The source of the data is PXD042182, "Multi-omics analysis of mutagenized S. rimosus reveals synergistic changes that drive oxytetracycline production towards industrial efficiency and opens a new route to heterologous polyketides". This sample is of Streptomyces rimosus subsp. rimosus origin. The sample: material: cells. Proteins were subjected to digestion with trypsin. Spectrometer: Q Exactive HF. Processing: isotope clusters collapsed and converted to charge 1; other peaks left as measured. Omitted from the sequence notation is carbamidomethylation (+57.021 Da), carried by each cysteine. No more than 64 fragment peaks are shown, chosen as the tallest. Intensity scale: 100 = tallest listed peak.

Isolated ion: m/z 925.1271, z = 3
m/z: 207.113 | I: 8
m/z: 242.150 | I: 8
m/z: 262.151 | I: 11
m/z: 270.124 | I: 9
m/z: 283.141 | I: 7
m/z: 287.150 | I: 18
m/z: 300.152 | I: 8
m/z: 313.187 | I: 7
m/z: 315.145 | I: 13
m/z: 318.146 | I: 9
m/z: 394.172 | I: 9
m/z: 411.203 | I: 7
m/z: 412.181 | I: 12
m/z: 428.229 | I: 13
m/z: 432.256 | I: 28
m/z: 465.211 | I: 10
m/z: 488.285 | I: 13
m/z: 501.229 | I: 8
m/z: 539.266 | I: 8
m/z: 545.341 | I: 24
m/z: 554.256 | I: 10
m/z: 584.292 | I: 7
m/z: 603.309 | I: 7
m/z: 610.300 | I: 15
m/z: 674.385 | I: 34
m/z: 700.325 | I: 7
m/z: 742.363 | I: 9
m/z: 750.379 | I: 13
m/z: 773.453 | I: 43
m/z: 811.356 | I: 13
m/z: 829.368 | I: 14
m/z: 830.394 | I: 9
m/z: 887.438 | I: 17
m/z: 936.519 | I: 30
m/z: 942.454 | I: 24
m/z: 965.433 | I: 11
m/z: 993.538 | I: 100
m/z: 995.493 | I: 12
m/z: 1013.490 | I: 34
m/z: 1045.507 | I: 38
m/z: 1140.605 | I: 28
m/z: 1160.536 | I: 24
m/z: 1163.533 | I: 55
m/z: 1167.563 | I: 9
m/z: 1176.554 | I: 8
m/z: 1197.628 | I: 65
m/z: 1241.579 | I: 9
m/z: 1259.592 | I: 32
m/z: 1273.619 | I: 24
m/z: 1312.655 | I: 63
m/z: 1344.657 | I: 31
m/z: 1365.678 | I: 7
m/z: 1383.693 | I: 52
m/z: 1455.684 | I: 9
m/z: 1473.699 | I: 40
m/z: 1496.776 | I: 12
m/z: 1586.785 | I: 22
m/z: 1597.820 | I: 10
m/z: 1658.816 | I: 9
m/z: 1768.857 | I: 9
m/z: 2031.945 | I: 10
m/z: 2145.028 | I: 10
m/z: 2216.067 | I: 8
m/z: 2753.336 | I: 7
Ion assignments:
m/z 993.538: y(9)
m/z 1197.628: y(11)
m/z 1312.655: y(12)
m/z 1383.693: y(13)
m/z 773.453: y(7)
m/z 674.385: y(6)
m/z 1013.490: b(11)
m/z 1259.592: b(13)-H2O
m/z 936.519: y(8)
m/z 432.256: y(4)
m/z 1140.605: y(10)
m/z 942.454: b(10)
m/z 545.341: y(5)
m/z 829.368: b(9)
m/z 811.356: b(9)-H2O
m/z 1496.776: y(14)
m/z 412.181: b(5)-H2O
m/z 262.151: y(2)
m/z 1597.820: y(15)
m/z 554.256: b(7)-H2O
m/z 1176.554: b(12)
m/z 501.229: b(6)
m/z 1365.678: y(13)-H2O
m/z 700.325: b(8)
Call: EAGATAAQELAYTLADGFGYVELGLSR (99%)
Modifications: none
Formula: C123H189N31O42